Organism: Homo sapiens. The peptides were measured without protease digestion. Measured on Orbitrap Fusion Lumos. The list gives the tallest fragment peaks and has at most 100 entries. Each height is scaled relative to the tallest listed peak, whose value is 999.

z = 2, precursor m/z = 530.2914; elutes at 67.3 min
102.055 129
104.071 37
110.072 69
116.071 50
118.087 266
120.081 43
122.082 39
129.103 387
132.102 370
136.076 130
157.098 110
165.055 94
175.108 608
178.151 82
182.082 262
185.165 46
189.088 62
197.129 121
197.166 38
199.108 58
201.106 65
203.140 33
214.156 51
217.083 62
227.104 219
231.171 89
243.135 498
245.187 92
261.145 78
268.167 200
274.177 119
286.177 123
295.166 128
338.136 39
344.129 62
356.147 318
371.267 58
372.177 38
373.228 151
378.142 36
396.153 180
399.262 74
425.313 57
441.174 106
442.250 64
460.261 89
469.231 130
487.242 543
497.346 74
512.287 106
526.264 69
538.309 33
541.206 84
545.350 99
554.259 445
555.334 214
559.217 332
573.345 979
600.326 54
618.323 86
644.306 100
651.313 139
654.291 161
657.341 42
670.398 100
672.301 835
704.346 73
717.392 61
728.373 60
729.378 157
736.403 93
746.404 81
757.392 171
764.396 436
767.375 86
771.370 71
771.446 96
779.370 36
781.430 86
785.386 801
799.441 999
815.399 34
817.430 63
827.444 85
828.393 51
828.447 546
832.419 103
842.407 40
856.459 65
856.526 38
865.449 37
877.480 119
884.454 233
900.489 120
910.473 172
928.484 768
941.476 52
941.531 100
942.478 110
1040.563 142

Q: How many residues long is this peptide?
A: Length: 9 residues.

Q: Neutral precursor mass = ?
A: 1058.568 Da, which is the difference m/z − 1.00728 multiplied by 2.

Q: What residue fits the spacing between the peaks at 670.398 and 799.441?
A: The interval measures 129.043 and matches glutamate (E), residue mass 129.043.

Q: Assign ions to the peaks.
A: immonium E (102.055) | y1 (132.102) | y2-18 (243.135) | y2 (261.145) | internal PEE-18 (338.136) | internal PEE (356.147) | y3-18 (372.177) | b3 (373.228) | b4-18 (442.250) | b4 (460.261) | y4-18 (469.231) | y4 (487.242) | a5 (545.350) | b5-18 (555.334) | b5 (573.345) | y5 (600.326) | b6 (670.398) | a7 (771.446) | b7-18 (781.430) | b7 (799.441) | a8 (900.489) | b8-18 (910.473) | b8 (928.484)

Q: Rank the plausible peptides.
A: KMLSLPEEL (prob. 99%)

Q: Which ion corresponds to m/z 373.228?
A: The signal at m/z 373.228 corresponds to b3, namely the first 3 residues (KML), charge 1+.

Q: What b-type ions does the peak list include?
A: b3, b4, b5, b6, b7 and b8.